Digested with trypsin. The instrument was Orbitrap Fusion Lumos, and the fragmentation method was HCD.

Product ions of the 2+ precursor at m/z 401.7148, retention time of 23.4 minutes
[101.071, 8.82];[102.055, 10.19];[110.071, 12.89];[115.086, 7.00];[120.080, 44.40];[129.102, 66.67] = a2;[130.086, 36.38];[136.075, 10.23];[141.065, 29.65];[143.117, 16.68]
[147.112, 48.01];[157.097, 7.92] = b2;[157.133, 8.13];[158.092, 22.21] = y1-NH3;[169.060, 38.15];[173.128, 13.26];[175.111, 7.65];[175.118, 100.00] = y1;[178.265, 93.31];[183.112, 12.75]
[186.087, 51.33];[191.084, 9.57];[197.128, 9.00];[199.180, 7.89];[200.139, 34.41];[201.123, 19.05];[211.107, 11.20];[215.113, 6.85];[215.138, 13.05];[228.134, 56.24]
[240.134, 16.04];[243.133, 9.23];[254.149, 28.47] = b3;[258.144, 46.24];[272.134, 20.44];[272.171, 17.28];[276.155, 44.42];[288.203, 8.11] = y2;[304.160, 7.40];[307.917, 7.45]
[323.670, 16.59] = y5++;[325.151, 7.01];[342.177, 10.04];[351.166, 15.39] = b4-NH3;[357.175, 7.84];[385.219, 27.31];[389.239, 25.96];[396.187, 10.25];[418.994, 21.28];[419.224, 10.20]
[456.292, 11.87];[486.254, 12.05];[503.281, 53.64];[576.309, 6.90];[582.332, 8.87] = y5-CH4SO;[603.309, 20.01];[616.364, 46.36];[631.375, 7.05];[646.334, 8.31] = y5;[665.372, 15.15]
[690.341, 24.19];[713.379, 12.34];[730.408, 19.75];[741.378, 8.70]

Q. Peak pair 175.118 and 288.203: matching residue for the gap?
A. The difference is 113.085, which corresponds to leucine or isoleucine (L/I), residue mass 113.084.

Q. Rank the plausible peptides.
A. GVPNM[Oxidation]LR (confidence 90%)

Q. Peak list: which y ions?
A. y1, y2 and y5.

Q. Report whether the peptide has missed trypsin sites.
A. Missed cleavages: none.

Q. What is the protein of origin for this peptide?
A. Cytochrome b-c1 complex subunit 8 (A0A096MTW3, Papio anubis), residues 34 to 40; it is shared, with other genes numbering 1.

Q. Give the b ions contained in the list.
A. b2 and b3.